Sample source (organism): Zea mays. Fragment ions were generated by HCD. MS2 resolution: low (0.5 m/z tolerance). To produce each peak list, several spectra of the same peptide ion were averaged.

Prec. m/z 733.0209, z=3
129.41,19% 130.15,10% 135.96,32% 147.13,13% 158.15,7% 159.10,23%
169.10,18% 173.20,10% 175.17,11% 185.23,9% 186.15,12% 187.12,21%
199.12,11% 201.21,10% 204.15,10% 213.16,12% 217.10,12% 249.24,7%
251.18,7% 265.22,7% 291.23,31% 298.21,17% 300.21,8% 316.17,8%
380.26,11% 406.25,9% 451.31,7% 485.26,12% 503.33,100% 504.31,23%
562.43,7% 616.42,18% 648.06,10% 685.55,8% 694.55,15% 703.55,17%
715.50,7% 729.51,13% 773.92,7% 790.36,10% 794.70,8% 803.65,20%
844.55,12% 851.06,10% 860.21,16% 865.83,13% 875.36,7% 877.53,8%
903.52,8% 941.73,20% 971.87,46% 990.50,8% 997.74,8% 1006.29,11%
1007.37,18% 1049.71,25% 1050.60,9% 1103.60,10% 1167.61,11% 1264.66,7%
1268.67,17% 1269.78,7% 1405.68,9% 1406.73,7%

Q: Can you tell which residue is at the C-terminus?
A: Lysine (K)

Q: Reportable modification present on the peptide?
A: Yes, record carbamidomethylation on C10.

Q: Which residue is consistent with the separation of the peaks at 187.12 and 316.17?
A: The interval measures 129.05 and matches glutamate (E), residue mass 129.04.

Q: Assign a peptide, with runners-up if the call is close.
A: {"VSEYLSLHTC(cam)YDLLPDSGK": "99%"}

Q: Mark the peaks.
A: 130.15 = y1-NH3, 135.96 = imm(Y), 147.13 = y1, 169.10 = b2-H2O, 186.15 = y2-H2O, 187.12 = b2, 204.15 = y2, 291.23 = y3, 298.21 = b3-H2O, 316.17 = b3, 406.25 = y4, 451.31 = a4, 485.26 = y5-H2O, 503.33 = y5, 616.42 = y6, 703.55 = y12++, 729.51 = y7, 803.65 = y14++, 844.55 = y8, 851.06 = y15-H2O++, 860.21 = y15++, 941.73 = y16++, 990.50 = y9-NH3, 1006.29 = y17++, 1049.71 = y18++, 1167.61 = y10, 1268.67 = y11, 1269.78 = y11 iso1, 1405.68 = y12, 1406.73 = y12 iso1

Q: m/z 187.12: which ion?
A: Ion: b2. m/z: 187.12. Corresponds to the first 2 residues (VS), charge 1+.

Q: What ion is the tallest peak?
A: What appears at m/z 503.33 is y5, namely the last 5 residues (PDSGK), charge 1+.

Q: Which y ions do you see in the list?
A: y1, y2, y3, y4, y5, y6, y7, y8, y10, y11, y12, y14, y15, y16, y17 and y18.